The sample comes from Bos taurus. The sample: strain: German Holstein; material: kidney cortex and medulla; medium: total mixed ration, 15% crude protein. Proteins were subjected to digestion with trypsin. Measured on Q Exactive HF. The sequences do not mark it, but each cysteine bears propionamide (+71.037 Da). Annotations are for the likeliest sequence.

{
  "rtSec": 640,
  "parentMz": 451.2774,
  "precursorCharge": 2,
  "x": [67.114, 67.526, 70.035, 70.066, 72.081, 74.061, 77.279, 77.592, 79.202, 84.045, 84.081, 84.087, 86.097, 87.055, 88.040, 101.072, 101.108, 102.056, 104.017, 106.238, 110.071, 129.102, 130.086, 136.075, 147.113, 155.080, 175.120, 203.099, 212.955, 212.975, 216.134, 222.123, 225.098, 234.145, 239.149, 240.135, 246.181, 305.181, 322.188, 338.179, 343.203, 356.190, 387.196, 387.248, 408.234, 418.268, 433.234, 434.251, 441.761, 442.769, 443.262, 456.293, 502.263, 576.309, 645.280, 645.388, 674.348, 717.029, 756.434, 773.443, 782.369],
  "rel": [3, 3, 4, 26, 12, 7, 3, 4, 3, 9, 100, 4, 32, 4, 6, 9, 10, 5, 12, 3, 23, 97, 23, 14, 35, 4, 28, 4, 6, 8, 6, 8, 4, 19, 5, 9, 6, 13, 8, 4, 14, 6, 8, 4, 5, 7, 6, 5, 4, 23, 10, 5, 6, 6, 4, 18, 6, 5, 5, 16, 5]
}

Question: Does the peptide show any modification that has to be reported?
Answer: No.

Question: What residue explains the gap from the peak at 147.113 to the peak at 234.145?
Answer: That is a gap of 87.032, so it matches serine (S) (residue mass 87.032).

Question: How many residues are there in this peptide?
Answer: Its length is 8 residues.

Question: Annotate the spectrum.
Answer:
mz,ion
84.05,immonium Q-NH3
84.08,immonium K-NH3
86.10,immonium L/I
87.06,immonium N
101.07,immonium Q
101.11,a_1
129.10,y_1-H2O
130.09,y_1-NH3
147.11,y_1
216.13,y_2-H2O
234.15,y_2
239.15,b_2-H2O
240.14,b_2-NH3
305.18,y_3
343.20,a_3
356.19,internal-QNL
418.27,y_4
442.77,precursor-NH3^2
645.39,y_6
756.43,y_7-NH3
773.44,y_7

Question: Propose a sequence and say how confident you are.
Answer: KQNLLASK
How sure: 0.99

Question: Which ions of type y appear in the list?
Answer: y1, y2, y3, y4, y6 and y7.